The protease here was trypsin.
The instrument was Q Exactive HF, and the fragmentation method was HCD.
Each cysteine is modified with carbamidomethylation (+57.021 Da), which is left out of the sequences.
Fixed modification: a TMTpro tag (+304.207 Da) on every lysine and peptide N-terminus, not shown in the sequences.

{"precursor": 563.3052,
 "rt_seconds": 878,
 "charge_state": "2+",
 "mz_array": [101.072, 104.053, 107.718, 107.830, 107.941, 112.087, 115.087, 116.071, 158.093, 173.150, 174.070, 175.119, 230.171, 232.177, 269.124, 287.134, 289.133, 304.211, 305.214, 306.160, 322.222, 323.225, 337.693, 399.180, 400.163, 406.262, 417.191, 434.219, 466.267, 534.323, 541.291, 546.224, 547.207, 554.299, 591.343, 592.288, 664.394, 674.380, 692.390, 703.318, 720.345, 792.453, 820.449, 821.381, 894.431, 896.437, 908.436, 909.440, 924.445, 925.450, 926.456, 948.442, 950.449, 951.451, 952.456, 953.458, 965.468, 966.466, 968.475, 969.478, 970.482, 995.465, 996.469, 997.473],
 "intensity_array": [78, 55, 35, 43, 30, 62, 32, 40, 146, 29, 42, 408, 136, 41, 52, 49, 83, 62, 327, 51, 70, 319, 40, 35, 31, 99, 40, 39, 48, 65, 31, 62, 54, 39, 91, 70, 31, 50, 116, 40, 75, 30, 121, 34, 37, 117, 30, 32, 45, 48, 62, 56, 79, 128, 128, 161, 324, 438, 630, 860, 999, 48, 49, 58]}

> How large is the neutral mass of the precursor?
The neutral mass is 1124.596 Da, from (m/z − 1.00728) × 2.

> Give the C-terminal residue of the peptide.
Arginine, written R.

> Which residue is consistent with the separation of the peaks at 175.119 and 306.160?
The gap is 131.041, which matches methionine (M), residue mass 131.040.

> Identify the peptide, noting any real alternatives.
TQGTQMR
Match confidence: high

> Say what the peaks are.
y1: 175.12
y2: 306.16
y3: 434.22
y5: 592.29
y6: 720.35
b1: 406.26
b2: 534.32
b3: 591.34
b4: 692.39
b5: 820.45
y1-17: 158.09
y2-17: 289.13
y3-17: 417.19
y6-17: 703.32
b4-18: 674.38
a4: 664.39
a5: 792.45
precursor-18^2: 554.30
QGT-18 internal: 269.12
QGT internal: 287.13
imm(Q): 101.07
imm(M): 104.05
imm(R-17): 112.09
whole tag: 305.21

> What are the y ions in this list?
y1, y2, y3, y5 and y6.

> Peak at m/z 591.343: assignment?
That peak, m/z 591.343, is b3: the first 3 residues (TQG), charge 1+.

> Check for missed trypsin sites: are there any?
None present.

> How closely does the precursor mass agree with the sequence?
theoretical_mz=563.3039; error=+2.3 ppm.